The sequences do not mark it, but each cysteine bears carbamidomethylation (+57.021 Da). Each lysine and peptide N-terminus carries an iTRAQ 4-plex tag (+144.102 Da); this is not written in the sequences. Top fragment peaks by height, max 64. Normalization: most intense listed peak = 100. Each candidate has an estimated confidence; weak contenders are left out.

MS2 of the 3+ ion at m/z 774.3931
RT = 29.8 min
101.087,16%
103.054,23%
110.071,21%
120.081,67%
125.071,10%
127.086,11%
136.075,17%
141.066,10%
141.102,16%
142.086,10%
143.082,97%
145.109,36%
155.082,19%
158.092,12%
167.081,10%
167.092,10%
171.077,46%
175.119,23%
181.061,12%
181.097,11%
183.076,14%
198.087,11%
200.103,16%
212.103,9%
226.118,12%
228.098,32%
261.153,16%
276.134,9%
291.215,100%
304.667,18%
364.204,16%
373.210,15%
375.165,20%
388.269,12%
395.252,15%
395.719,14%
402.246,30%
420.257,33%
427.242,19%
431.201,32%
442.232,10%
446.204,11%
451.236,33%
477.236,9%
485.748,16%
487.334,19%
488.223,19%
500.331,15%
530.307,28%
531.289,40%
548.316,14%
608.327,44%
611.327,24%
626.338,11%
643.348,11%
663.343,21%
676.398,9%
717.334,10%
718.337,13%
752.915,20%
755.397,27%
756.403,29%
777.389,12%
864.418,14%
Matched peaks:
m/z 291.215: y1
m/z 120.081: immonium F
m/z 531.289: y3-NH3
m/z 145.109: intact tag
m/z 420.257: y2
m/z 451.236: b7++
m/z 402.246: y2-H2O
m/z 530.307: y3-H2O
m/z 755.397: b6-H2O
m/z 110.071: immonium H
m/z 663.343: y4
m/z 304.667: b5-H2O++
m/z 485.748: b8-H2O++
m/z 261.153: b4-H2O++
m/z 395.252: b2
m/z 548.316: y3
m/z 864.418: y6
m/z 777.389: y5
m/z 626.338: b5
m/z 442.232: b7-H2O++
m/z 276.134: int. FQ
Proposed peptide: IHSGSFQSQVELSNDQEK
Certainty: near certain
Mods: only the fixed ones
Chemical formula: C93[13C]6H157N27[15N]2O35
Precursor error: +1.5 ppm
Share of listed intensity explained: 42%
Cleavages seen: 9 of 17
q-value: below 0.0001
Protein: Apolipoprotein B-100 (APOB, P04114)
Location: 3639-3656
Species: Homo sapiens
Precursor neutral mass: 2320.157 Da
Order not shown by the fragments: I1-H2, S3-S5, F6-Q7, S8-L12

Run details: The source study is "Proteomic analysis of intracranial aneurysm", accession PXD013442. The sample originates from Homo sapiens. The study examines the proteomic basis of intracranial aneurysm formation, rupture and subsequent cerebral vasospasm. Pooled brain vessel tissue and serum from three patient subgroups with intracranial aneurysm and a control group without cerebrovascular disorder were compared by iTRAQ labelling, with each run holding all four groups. Protein cleavage by trypsin. Which instrument and fragmentation? LTQ Orbitrap and HCD.